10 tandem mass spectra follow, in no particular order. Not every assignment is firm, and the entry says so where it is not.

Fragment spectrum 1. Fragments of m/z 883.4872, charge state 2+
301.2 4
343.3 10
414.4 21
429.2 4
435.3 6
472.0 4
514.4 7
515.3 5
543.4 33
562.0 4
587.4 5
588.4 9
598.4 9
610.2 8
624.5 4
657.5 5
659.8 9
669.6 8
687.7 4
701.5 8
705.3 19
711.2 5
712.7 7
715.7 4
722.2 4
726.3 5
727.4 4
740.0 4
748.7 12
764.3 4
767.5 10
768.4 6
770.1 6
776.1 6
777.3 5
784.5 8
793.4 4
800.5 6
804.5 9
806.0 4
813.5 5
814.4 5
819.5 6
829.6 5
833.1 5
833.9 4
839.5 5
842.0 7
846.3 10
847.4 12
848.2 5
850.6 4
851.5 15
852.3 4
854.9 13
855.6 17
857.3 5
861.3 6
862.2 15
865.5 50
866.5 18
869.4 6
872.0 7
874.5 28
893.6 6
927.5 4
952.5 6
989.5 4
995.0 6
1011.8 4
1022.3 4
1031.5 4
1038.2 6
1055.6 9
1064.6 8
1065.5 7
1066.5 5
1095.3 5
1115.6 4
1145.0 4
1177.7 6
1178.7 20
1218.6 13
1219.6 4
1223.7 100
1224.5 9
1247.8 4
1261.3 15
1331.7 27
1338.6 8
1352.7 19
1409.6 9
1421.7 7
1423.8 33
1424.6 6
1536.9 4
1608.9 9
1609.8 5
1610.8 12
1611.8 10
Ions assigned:
435.3  y3
839.5  y6
952.5  y7
1223.7  y10
1352.7  y11
1423.8  y12
343.3  b1
414.4  b2
543.4  b3
727.4  b5
814.4  b6
927.5  b7
1055.6  b8
1218.6  b9
1331.7  b10
874.5  parent-18^2+
1219.6  b9 isotope
1224.5  y10 isotope
1424.6  y12 isotope
Putative peptide: [TMT6plex]-LAEPSSLQYLPYR, firm
Calculated monoisotopic mass: 1764.9613 Da; Precursor mass error: -0.8 ppm; Protein match: 3-hydroxy-3-methylglutaryl-coenzyme A reductase (Hmgcr, Q01237)

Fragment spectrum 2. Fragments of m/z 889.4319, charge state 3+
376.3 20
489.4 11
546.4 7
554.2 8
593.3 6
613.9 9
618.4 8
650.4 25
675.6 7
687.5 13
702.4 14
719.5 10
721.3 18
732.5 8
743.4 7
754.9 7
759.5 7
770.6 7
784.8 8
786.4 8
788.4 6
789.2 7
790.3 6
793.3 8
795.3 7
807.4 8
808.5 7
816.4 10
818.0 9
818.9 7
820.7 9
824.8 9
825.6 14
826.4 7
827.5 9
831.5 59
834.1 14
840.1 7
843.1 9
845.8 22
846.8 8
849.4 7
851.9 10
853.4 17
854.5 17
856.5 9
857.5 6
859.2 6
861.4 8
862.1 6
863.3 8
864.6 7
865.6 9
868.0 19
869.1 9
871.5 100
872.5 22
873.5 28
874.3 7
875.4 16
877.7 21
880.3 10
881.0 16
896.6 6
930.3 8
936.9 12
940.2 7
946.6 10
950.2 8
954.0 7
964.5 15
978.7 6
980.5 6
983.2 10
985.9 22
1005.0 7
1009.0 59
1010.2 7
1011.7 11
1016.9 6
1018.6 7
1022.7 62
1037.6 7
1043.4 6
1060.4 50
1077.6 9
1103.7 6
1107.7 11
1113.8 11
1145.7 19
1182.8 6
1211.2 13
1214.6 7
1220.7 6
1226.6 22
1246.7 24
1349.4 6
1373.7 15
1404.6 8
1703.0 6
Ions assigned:
593.3  y5
650.4  y6
721.3  y7
849.4  y8
964.5  y9
1077.6  y10
1226.6  b8
1373.7  b9
795.3  b11^2+
1703.0  b12
851.9  b12^2+
1009.0  b15^2+
1211.2  b19^2+
1246.7  b20^2+
786.4  b11-18^2+
843.1  b12-18^2+
1145.7  b18-18^2+
Putative peptide: [TMT6plex]-AFEYNMQIFSELDQAGSM[Oxidation]LAR, firm
Calculated monoisotopic mass: 2665.2719 Da; Precursor mass error: +0.7 ppm; Protein match: Heme oxygenase 2 (Hmox2, O70252)

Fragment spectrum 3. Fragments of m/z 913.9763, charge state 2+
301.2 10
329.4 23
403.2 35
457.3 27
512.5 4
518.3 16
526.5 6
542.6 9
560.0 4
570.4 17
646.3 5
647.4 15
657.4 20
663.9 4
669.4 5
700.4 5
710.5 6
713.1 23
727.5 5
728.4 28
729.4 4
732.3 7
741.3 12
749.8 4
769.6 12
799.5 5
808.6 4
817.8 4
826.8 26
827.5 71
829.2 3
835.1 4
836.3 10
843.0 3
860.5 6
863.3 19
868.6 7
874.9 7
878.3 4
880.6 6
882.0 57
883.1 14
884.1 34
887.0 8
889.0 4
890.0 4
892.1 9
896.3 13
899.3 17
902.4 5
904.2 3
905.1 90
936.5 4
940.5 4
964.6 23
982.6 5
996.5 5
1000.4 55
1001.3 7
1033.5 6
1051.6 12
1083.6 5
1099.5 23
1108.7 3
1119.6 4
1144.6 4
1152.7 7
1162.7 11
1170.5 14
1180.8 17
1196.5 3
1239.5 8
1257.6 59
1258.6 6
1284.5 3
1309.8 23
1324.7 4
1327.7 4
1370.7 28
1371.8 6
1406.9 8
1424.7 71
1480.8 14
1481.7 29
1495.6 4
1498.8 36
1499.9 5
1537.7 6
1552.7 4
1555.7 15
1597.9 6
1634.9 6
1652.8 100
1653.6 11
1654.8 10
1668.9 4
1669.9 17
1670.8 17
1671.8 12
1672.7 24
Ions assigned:
403.2  y3
518.3  y4
647.4  y5
863.3  y7
1000.4  y8
1099.5  y9
1170.5  y10
1257.6  y11
1370.7  y12
1498.8  y13
329.4  b1
457.3  b2
570.4  b3
657.4  b4
728.4  b5
827.5  b6
964.6  b7
1051.6  b8
1180.8  b9
1309.8  b10
1424.7  b11
713.1  b11^2+
1537.7  b12
769.6  b12^2+
1652.8  b13
1239.5  y11-18
1480.8  y13-18
1481.7  y13-17
710.5  b5-18
1033.5  b8-18
1162.7  b9-18
1634.9  b13-18
301.2  a1
700.4  a5
799.5  a6
905.1  parent-18^2+
729.4  b5 isotope
1001.3  y8 isotope
1258.6  y11 isotope
1371.8  y12 isotope
1499.9  y13 isotope
1653.6  b13 isotope
Putative peptide: [TMT6plex]-VQISAVHSEEDIDR, firm
Calculated monoisotopic mass: 1825.9373 Da; Precursor mass error: +0.4 ppm; Protein match: 2-amino-3-ketobutyrate coenzyme A ligase, mitochondrial (Gcat, O88986)

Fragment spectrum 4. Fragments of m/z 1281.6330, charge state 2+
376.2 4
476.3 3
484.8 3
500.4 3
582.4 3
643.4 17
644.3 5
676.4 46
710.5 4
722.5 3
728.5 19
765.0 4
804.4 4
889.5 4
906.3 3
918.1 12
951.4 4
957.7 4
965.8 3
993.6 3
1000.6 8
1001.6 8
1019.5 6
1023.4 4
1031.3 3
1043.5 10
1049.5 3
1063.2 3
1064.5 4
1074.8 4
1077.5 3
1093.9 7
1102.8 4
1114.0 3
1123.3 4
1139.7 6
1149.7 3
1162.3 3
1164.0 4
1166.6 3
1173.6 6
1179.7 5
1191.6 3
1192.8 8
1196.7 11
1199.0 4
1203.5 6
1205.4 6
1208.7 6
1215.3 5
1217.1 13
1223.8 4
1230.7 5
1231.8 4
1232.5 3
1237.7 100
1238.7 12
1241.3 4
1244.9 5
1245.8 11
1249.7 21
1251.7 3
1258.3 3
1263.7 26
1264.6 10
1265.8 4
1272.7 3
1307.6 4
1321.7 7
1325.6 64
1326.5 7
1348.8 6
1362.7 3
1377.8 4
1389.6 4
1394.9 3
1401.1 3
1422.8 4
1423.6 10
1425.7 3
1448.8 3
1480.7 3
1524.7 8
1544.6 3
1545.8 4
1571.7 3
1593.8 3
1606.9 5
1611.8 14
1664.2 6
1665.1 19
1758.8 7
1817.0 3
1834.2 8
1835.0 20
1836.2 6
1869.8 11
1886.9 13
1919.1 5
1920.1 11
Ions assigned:
500.4  y4
728.5  y6
1043.5  y9
1237.7  y11
1423.6  y13
1524.7  y14
1611.8  y15
1758.8  y16
1886.9  y17
1001.6  y18^2+
676.4  b4
804.4  b5
951.4  b6
1139.7  b8
1196.7  b9
1325.6  b10
1422.8  b11
1606.9  b13
1835.0  b15
582.4  y5-17
710.5  y6-18
1348.8  y12-18
1593.8  y15-18
1869.8  y17-17
1179.7  b9-17
1307.6  b10-18
1817.0  b15-18
1272.7  parent-18^2+
1238.7  y11 isotope
1326.5  b10 isotope
1836.2  b15 isotope
Putative peptide: [TMT6plex]-SFPDQFSTGEPPSLDEVPEVR, firm
Calculated monoisotopic mass: 2561.2489 Da; Precursor mass error: +1.0 ppm; Protein match: Carboxypeptidase D (Cpd, O89001)

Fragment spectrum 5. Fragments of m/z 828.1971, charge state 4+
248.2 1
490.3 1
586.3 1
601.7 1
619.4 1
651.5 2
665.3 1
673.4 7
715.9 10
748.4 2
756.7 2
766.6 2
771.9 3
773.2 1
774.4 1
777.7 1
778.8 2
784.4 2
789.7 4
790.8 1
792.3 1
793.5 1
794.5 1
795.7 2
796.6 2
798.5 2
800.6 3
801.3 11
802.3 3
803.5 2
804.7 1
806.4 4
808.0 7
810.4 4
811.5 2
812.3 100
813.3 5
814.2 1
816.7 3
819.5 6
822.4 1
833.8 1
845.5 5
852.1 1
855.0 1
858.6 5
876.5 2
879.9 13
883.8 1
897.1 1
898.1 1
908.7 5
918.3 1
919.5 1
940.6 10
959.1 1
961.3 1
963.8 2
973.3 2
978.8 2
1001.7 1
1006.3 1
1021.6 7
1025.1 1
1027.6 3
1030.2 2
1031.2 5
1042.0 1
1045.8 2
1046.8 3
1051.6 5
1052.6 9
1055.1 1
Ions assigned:
798.5  y9^2+
940.6  y12^2+
879.9  y17^3+
673.4  b5
845.5  b7
715.9  b10^2+
801.3  b12^2+
908.7  b14^2+
1046.8  b16^2+
Putative peptide: [TMT6plex]-GAAEDGDK[TMT6plex]LDIGNTEM[Oxidation]K[TMT6plex]LEENK[TMT6plex], firm
Calculated monoisotopic mass: 3308.7581 Da; Precursor mass error: +0.4 ppm; Protein match: B-cell receptor-associated protein 31 (Bcap31, Q61335)

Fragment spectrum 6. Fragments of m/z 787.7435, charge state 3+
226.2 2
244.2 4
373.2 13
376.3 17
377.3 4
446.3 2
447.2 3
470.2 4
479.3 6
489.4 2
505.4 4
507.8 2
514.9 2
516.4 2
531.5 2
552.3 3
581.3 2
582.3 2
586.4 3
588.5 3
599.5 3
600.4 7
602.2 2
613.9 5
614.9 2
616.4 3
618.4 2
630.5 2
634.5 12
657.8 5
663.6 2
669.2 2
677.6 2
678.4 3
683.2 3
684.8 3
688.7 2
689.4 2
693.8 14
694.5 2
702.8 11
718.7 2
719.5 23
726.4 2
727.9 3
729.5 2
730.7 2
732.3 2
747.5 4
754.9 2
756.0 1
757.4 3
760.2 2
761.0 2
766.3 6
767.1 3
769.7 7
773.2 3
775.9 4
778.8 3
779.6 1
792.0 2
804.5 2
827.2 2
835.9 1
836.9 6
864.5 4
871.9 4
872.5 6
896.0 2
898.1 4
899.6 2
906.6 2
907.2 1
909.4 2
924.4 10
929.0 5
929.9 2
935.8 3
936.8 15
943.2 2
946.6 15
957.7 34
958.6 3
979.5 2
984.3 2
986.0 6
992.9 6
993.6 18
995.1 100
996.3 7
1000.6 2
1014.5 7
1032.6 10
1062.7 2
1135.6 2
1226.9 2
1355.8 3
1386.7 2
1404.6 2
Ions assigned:
376.3  y1
505.4  y2
634.5  y3
747.5  y4
957.7  y6
479.3  y6^2+
514.9  y7^2+
613.9  y9^2+
719.5  y12^2+
898.1  y15^2+
946.6  y16^2+
995.1  y17^2+
244.2  b2
373.2  b3
470.2  b4
924.4  b8
1135.6  b11
1404.6  b14
702.8  b14^2+
864.5  b17^2+
929.0  b18^2+
993.6  b19^2+
616.4  y3-18
729.5  y4-18
226.2  b2-18
693.8  b14-18^2+
377.3  y1 isotope
958.6  y6 isotope
Putative peptide: [Acetyl]-SNEPPPPYPGGPTAPLLEEK[TMT6plex], firm
Calculated monoisotopic mass: 2360.2103 Da; Precursor mass error: -0.7 ppm; Protein match: Cell death-inducing p53-target protein 1 (Cdip1, Q9DB75)

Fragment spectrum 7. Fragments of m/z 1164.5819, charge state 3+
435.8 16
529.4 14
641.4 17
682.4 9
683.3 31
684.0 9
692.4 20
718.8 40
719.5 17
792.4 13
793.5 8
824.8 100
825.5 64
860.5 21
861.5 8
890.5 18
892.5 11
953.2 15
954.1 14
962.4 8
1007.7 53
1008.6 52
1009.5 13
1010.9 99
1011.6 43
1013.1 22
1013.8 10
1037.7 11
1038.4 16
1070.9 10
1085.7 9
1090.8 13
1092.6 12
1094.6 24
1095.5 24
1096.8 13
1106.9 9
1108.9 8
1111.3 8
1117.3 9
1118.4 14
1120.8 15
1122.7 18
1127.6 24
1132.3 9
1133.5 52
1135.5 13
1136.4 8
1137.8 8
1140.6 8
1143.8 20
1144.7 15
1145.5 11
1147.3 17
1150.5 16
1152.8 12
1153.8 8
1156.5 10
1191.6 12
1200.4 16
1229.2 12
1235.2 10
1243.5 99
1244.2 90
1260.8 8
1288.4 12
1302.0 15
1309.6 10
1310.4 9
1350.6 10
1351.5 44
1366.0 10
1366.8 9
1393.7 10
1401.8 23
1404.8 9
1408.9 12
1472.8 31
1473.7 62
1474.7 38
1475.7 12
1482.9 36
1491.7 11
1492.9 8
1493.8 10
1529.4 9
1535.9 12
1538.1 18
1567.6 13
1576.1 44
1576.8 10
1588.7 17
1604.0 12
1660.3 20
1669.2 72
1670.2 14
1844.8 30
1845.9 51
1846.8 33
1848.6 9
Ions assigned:
890.5  y7
1037.7  y8
1094.6  y9
1309.6  y11
1844.8  y15
1243.5  y19^2+
1350.6  y21^2+
529.4  b2
692.4  b3
892.5  b5
1007.7  b6
683.3  b7^2+
718.8  b8^2+
824.8  b10^2+
953.2  b12^2+
1010.9  b13^2+
1135.5  b15^2+
1302.0  b18^2+
1351.5  b19^2+
1472.8  y12 or b21^2+
1310.4  y11 isotope
Putative peptide: [TMT6plex]-LWYTVDK[TMT6plex]APDAWDYSQGFVNEEMIR, firm
Calculated monoisotopic mass: 3490.7273 Da; Precursor mass error: -1.0 ppm; Protein match: NADH-cytochrome b5 reductase 3 (Cyb5r3, Q9DCN2)

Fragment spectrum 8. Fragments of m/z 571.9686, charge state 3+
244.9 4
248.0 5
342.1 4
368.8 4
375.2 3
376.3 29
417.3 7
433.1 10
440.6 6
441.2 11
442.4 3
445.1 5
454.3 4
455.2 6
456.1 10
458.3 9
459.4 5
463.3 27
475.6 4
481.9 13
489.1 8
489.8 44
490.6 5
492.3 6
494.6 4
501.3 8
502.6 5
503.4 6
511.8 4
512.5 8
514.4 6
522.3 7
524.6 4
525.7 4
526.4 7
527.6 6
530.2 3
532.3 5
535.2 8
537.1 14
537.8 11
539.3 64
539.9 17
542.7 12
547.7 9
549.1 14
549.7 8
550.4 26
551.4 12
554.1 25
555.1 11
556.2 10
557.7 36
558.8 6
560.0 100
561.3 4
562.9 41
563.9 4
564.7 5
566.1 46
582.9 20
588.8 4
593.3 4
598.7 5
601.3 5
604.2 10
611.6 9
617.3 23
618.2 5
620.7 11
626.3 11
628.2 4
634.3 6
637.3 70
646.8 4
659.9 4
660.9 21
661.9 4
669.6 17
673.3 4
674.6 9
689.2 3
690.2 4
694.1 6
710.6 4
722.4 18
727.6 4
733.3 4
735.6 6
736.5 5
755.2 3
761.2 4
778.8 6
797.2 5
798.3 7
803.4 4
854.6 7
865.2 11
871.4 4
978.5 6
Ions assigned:
376.3  y1
463.3  y2
550.4  y3
637.3  y4
620.7  y10^2+
865.2  b7
433.1  b7^2+
978.5  b8
489.8  b8^2+
539.3  b9^2+
626.3  b11^2+
617.3  b11-18^2+
660.9  b12-18^2+
582.9  b10^2+ or y9-18^2+
566.1  parent-18^3+
551.4  y3 isotope
Putative peptide: [TMT6plex]-GMGGAM[Oxidation]DLVSSSK[TMT6plex], fair; [TMT6plex]-GM[Oxidation]GGAMDLVSSSK[TMT6plex], speculative
The site of the modification is ambiguous.
Protein match: Succinyl-CoA:3-ketoacid coenzyme A transferase 1, mitochondrial (Oxct1, Q9D0K2)

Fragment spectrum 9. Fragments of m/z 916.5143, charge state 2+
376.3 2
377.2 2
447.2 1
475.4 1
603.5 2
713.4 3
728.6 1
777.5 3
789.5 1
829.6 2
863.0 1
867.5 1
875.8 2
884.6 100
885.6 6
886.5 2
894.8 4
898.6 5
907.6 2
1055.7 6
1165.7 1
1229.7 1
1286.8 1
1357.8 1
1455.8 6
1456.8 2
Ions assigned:
376.3  y1
475.4  y2
603.5  y3
829.6  y5
1055.7  y7
1455.8  y11
777.5  b5
1229.7  b9
1357.8  b10
1456.8  b11
907.6  parent-18^2+
Putative peptide: [TMT6plex]-M[Oxidation]PSSEPELIQVK[TMT6plex], good
Calculated monoisotopic mass: 1831.0167 Da; Precursor mass error: -1.4 ppm; Protein match: Neutral amino acid transporter B(0) (Slc1a5, P51912)

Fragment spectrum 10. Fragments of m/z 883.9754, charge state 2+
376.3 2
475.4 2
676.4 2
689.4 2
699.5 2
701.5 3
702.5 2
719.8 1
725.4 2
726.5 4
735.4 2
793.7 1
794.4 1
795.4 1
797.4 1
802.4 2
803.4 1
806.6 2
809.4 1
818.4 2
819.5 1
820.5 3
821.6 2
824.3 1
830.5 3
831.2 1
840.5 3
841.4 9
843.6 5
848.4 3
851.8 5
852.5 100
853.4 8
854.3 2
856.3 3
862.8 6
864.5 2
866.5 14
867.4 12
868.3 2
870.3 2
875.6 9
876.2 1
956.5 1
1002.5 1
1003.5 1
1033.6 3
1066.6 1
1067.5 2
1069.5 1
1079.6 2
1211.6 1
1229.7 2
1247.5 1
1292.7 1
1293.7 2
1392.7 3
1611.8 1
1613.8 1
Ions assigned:
376.3  y1
701.5  y4
689.4  b4
818.4  b5
Putative peptide: [TMT6plex]-MNTLEM[Oxidation]TPEVK[TMT6plex], good
Calculated monoisotopic mass: 1765.9360 Da; Precursor mass error: +0.1 ppm; Protein match: Heme oxygenase 1 (Hmox1, P14901)

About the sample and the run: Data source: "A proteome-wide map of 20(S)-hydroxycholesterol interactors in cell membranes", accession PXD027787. In terms of species, the sample is from Mus musculus. Conditions of this sample: strain: NIH3T3; material: cell lysate; extract: biotinylated 20(S)-hydroxycholesterol probe pulldown; method: TMT6plex labelling, real-time search. Proteolytic enzyme: trypsin. Peptide fragmentation: CID. The fragment scans are low resolution (about ±0.5 m/z).